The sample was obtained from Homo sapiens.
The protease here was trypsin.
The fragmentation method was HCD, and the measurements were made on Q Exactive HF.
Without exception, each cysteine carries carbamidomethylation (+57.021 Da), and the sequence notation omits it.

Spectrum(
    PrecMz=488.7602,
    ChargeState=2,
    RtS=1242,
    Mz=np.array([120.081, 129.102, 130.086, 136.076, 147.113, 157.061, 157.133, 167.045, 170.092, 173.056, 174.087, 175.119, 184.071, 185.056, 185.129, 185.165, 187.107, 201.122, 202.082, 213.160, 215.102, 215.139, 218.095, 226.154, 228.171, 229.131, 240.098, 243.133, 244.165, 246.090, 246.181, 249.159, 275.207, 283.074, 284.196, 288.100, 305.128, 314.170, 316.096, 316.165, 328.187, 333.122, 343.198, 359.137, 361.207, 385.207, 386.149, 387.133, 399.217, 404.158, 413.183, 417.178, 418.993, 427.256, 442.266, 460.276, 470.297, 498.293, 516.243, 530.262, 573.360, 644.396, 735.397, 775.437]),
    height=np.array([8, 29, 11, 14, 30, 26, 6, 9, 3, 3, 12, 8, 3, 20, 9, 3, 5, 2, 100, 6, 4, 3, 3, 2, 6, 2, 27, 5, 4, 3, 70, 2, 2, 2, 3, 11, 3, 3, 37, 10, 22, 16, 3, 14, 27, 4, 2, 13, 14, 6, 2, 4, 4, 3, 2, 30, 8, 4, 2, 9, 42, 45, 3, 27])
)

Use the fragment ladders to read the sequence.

With m/z 488.7602 and charge 2+, the precursor has a neutral mass of 975.506 Da.

y series, read from the C-terminus, beginning at water plus a proton (19.018):
y1 147.113: +128.095 = K
y2 246.181: +99.068 = V
y3 361.207: +115.026 = D
y4 460.276: +99.069 = V
y5 573.360: +113.084 = L/I
y6 644.396: +71.036 = A
y7 775.437: +131.041 = M
From the final y ion to the whole peptide (MH+): 201.08 = a gap consistent with N + S

The b-ion series, read from the N-terminus, with a start of 1.007 (one proton):
b2 202.082: +201.075 = a gap consistent with N + S
b3 333.122: +131.040 = M
b4 404.158: +71.036 = A

From these steps alone: <201.075>MALVDVK. L stands for leucine or isoleucine, which have the same mass.

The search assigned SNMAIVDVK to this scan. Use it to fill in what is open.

SN accounts for the 201.075 gap (calc. 201.075).
The whole peptide comes to 975.506 Da, against 975.506 measured.

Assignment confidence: 99%
Fragment assignments:
  129.102 y1-H2O
  130.086 y1-NH3
  147.113 y1
  157.133 internal AI-CO
  174.087 a2
  184.071 b2-H2O
  185.056 b2-NH3
  185.129 internal AI
  185.165 internal IV-CO
  187.107 internal VD-CO
  202.082 b2
  213.160 internal IV
  215.102 internal VD
  218.095 internal NM-CO
  228.171 y2-H2O
  246.090 internal NM
  246.181 y2
  284.196 internal AIV
  305.128 a3
  314.170 internal VDV
  316.096 b3-NH3
  328.187 internal IVD
  333.122 b3
  343.198 y3-H2O
  361.207 y3
  386.149 b4-H2O
  387.133 b4-NH3
  404.158 b4
  427.256 internal IVDV
  442.266 y4-H2O
  460.276 y4
  573.360 y5
  644.396 y6
  775.437 y7